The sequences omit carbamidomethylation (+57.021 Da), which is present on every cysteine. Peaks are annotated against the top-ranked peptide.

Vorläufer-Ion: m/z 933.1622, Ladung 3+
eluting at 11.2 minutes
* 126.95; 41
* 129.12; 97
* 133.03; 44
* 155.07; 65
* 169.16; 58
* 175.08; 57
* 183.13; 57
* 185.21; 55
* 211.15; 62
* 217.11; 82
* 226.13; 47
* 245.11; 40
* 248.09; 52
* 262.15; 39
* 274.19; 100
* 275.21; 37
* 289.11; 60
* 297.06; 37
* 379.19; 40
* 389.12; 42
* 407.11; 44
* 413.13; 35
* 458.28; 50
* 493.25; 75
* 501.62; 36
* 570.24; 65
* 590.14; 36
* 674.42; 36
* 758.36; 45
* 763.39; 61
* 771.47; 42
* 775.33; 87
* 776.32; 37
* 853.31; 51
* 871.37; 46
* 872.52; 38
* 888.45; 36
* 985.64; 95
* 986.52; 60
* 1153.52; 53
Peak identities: 175.08 = y1 +R; 274.19 = y2 +V; 674.42 = y6; 775.33 = y7 +T; 888.45 = y8 +L; 985.64 = y9 +P; 1153.52 = y11 +PA; 771.47 = y21+++; 185.21 = b2 +LA; 871.37 = b16++; 776.32 = y7 iso1; 986.52 = y9 iso1
Match: LAGPFPATHYSTLCKPAPLTGTLEVR
P(correct): 90%
Other contenders: none
Chemical formula: C127H201N33O36S; Mass error: +0.5 ppm; Explained intensity: 33%; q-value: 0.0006; Neutral mass: 2796.465 Da; Order not shown by the fragments: L1-A2, G3-F5, P6-K15, G21-E24

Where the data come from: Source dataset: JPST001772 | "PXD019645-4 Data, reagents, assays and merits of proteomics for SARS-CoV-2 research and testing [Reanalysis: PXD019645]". Proteins were proteolysed with trypsin. The mass spectrometer was Orbitrap Fusion Lumos. Fragment tolerance: 0.5 m/z.